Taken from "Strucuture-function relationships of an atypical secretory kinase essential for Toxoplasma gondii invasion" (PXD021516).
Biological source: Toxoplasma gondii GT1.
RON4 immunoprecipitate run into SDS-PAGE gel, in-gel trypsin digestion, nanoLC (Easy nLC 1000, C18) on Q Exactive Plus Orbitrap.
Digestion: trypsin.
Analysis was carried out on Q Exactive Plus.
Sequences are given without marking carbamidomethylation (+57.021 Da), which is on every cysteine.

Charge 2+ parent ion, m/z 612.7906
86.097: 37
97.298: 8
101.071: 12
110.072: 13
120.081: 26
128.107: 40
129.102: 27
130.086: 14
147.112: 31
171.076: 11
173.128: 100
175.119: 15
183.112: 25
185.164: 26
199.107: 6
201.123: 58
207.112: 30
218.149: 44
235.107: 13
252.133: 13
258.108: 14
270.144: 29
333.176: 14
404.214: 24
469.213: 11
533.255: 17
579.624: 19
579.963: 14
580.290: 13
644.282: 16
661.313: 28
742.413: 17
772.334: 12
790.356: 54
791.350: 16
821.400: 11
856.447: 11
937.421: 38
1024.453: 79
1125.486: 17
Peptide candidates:
1. VTSFEQEADAK (almost certain)
Modifications: none
Molecular formula: C52H81N13O21
Precursor error: -0.3 ppm
Explained intensity: 70%
Source protein: Uncharacterized protein (TGGT1_289540, A0A125YZN8)
Location: 478-488
Neutral mass: 1223.567 Da
Order not fixed by the main ion series: V1-T2
Ion assignments: 101.07 [Q immonium]; 120.08 [F immonium]; 129.10 [y1-H2O]; 130.09 [y1-NH3]; 147.11 [y1]; 173.13 [a2]; 183.11 [b2-H2O]; 201.12 [b2]; 207.11 [int SF-CO]; 218.15 [y2]; 235.11 [int SF]; 258.11 [int EQ]; 270.14 [b3-H2O]; 333.18 [y3]; 404.21 [y4]; 469.21 [y8^2]; 533.26 [y5]; 644.28 [y6-NH3]; 661.31 [y6]; 790.36 [y7]; 937.42 [y8]; 1024.45 [y9]